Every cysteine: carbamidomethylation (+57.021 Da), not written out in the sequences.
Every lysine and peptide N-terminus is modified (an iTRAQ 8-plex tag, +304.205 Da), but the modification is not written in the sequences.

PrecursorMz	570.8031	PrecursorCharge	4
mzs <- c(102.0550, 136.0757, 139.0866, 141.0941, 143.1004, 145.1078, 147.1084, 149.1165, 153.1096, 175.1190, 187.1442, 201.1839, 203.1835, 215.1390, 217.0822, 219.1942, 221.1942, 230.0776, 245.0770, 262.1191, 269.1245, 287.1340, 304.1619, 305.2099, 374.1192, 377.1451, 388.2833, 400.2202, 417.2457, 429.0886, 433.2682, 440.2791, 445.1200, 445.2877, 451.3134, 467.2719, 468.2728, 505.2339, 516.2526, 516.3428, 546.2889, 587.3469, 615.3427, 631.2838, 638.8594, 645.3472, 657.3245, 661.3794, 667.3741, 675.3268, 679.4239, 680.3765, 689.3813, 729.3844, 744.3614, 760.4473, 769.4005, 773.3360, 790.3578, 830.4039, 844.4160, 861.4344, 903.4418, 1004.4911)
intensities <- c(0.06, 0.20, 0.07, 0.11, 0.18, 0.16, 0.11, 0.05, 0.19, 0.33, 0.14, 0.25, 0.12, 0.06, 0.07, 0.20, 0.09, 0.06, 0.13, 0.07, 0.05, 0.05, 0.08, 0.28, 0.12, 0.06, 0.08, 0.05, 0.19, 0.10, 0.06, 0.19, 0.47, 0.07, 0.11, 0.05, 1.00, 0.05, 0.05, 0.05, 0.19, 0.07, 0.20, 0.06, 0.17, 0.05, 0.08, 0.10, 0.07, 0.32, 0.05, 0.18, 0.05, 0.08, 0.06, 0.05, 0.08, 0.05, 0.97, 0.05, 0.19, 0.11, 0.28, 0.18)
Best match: YFNDKTIDEELER
How sure: very strong
Molecular formula: C87[13C]14H158N24[15N]2O33
Monoisotopic mass: 2279.1895 Da
Precursor error: -2.7 ppm
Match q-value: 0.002
Measured neutral mass: 2279.183 Da
Order not fixed by the main ion series: none
Matched peaks: 468.27 b1; 790.36 y6; 175.12 y1; 675.33 y5; 305.21 tag ion; 903.44 y7; 136.08 imm. Y; 615.34 b2; 440.28 a1; 417.25 y3; 844.42 b4; 546.29 y4; 1004.49 y8; 680.38 b6-H2O++; 638.86 b5++; 187.14 int TI-CO; 245.08 int DE; 374.12 int DEE; 304.16 y2; 729.38 b3; 657.32 y5-H2O; 217.08 int DE-CO; 587.35 a2; 262.12 int FN; 102.06 imm. E; 377.15 int FND; 215.14 int TI; 230.08 int ND; 689.38 b6++; 400.22 y3-NH3; 287.13 y2-NH3; 773.34 y6-NH3

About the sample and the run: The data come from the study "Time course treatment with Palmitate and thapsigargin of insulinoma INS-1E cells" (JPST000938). Derived from Rattus rattus. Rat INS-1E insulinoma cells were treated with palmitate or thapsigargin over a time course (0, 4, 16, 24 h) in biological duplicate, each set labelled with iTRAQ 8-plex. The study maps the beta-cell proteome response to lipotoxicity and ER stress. Sample details: material: INS-1E insulinoma cells; strain: INS-1E. The peptides come from proteins digested with trypsin. Spectra from LTQ Orbitrap Velos, fragmentation method HCD.